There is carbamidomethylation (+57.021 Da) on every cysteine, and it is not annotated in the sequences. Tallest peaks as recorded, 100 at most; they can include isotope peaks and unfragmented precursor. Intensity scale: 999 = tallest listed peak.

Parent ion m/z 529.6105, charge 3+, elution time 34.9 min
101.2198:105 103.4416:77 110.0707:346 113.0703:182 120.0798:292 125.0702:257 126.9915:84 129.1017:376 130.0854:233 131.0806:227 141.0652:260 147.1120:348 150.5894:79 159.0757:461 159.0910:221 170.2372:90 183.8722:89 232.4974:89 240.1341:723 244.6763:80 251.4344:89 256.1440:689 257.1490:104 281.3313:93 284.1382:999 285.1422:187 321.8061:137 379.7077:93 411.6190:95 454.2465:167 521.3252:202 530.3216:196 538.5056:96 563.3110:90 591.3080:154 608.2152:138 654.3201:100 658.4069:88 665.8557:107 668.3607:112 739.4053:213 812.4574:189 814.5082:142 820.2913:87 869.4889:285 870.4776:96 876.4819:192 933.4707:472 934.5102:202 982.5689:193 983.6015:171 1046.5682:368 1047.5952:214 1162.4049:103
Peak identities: immonium H 110.0707; immonium F 120.0798; y1-H2O 129.1017; y1-NH3 130.0854; a2 131.0806; b2-H2O 141.0652; y1 147.1120; b2 159.0757; immonium W 159.0910; b3-H2O 240.1341; PWLG internal 454.2465; y4 521.3252; PWLGH internal 591.3080; y5 668.3607; y6 739.4053; y7-CH4SO 812.4574; y8 933.4707; y9-CH4SO 982.5689; y9 1046.5682
Call: GTVPWLGHAM[+15.9949]AFRK, probability 99%
Modified residues: oxidation on M10
Formula: C73H111N21O17S
Error: -5.7 ppm
From protein: 7-alpha-hydroxycholest-4-en-3-one 12-alpha-hydroxylase (CYP8B1, Q9UNU6)
Organism: Homo sapiens
Measured neutral mass: 1585.810 Da
Order taken from the database: G1-T2, V3-W5, G7-H8, A11-R13

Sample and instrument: Source species: Homo sapiens. For digestion, trypsin was used. Peptide fragmentation: HCD.